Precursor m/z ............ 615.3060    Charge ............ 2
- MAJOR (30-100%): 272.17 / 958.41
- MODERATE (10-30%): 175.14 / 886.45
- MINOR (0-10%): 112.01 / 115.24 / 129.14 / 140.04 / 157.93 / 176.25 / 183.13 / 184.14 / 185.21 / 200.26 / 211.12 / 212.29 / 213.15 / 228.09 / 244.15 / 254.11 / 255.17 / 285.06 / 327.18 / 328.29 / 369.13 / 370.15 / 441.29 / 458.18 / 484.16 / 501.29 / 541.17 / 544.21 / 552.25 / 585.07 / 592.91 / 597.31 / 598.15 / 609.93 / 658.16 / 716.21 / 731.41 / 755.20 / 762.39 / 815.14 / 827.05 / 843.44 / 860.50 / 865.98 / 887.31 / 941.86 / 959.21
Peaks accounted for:
175.14,y1 +R
272.17,y2 +P
228.09,b2 +IN
327.18,b3 +V
843.44,b7
958.41,b8 +D
254.11,y2-H2O
255.17,y2-NH3
886.45,y7-NH3
544.21,a5
887.31,y7-NH3 13C
959.21,b8 13C
Possible sequences:
1. INVMNDRDPR (0.98)
PTMs: none; Precursor mass error: -0.7 ppm; Intensity explained: 78%; Bonds covered: 5 of 9; Precursor neutral mass: 1228.597 Da

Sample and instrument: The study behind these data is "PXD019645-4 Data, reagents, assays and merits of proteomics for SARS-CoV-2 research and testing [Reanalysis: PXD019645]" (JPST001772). Proteolysis was carried out with trypsin. Tandem mass spectra were obtained on Orbitrap Fusion Lumos. Fragment tolerance: 0.5 m/z.